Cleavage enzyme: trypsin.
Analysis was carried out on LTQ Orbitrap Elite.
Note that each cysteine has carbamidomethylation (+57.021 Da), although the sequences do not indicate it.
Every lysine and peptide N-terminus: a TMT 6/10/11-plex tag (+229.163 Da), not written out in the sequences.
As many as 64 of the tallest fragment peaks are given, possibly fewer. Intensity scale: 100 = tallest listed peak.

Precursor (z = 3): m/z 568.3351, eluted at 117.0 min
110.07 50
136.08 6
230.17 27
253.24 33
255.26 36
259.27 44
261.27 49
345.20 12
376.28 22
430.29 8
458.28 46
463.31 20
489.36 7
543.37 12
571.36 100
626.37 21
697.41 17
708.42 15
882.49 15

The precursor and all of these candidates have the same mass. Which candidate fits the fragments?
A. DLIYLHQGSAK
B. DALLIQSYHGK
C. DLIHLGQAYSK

Which one? C, DLIHLGQAYSK. Ion matches (b and y): 4 for A, 2 for B and 9 for C.

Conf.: secure, 99%
Marked peaks: 110.07 Imm-H | 136.08 Imm-Y | 230.17 whole tag | 345.20 b1 | 376.28 y1 | 430.29 a2 | 458.28 b2 | 463.31 y2 | 543.37 a3 | 571.36 b3 | 626.37 y3 | 697.41 y4 | 708.42 b4 | 882.49 y6